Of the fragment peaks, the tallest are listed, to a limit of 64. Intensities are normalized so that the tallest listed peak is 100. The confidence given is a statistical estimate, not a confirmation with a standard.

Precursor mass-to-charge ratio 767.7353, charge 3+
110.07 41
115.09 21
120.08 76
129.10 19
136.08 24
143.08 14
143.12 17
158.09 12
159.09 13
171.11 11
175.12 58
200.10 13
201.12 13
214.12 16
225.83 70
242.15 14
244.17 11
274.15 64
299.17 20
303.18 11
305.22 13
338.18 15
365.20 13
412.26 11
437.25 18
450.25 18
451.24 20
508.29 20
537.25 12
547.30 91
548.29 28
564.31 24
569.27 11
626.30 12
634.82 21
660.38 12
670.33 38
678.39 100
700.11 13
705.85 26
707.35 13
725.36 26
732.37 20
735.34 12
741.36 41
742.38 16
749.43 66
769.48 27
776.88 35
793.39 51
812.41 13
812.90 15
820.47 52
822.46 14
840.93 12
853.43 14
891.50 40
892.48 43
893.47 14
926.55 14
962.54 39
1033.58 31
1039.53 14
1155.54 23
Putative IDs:
#1 AGGGGPGTAVGATGSGIAAAAAGLAVYR, 99%
Mods: none
Formula: C98H161N31O33
Monoisotopic mass: 2300.1873 Da
Matched intensity: 36%
From protein: SWI/SNF complex subunit SMARCC1 (SMARCC1, Q92922)
Position in protein: 5-32
Organism: Homo sapiens
Peptide ends: one end was not made by the enzyme
Order taken from the database: A1-V10, G11-G16, G23-L24
What each peak is:
| m/z | ion |
|---|---|
| 175.12 | y1 |
| 338.18 | y2 |
| 437.25 | y3 |
| 508.29 | y4 |
| 678.39 | y6 |
| 749.43 | y7 |
| 820.47 | y8 |
| 891.50 | y9 |
| 962.54 | y10 |
| 1033.58 | y11 |
| 725.36 | b10 |
| 1155.54 | b16 |
| 537.25 | b8-18 |
| 707.35 | b10-18 |
| 158.09 | a3 |
| 200.10 | int(AAG) |
| 214.12 | int(AAA) |
| 242.15 | int(GIA) |
| 299.17 | int(AVGA) |
| 136.08 | Imm-Y |

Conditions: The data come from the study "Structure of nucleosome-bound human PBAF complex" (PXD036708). Biological source: Homo sapiens. Conditions of this sample: strain: Expi293F; material: purified recombinant PBAF complex bound to acetylated nucleosome; treatment: DSS cross-linking with ADP-BeF3. The digest was prepared with trypsin. Spectra were recorded on Q Exactive using HCD fragmentation.